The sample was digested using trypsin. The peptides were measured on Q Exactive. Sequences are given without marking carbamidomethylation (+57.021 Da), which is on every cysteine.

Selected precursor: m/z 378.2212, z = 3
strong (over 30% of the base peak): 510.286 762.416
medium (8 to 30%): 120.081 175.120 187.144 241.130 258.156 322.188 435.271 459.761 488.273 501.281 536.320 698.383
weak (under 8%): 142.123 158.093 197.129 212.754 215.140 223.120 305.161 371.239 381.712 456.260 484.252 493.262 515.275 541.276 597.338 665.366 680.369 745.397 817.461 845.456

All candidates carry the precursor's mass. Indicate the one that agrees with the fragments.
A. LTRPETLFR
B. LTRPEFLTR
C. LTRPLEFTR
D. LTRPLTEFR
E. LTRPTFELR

LTRPETLFR, candidate A. The b and y ion matches total 13 for A, 10 for B, 8 for C, 9 for D and 9 for E.

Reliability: 99%
Explained peaks: 510.29: y8++; 762.42: y6+; 175.12: y1+; 459.76: y7++; 120.08: imm F; 322.19: y2+; 501.28: y8-H2O++; 187.14: a2+; 698.38: b6+; 536.32: y4+; 258.16: internal-TR; 435.27: y3+; 305.16: y2-NH3+; 381.71: y6++; 484.25: internal-TRPE; 597.34: b5+; 680.37: b6-H2O+; 665.37: y5+; 215.14: b2+; 158.09: y1-NH3+; 745.40: y6-NH3+; 371.24: b3+; 197.13: b2-H2O+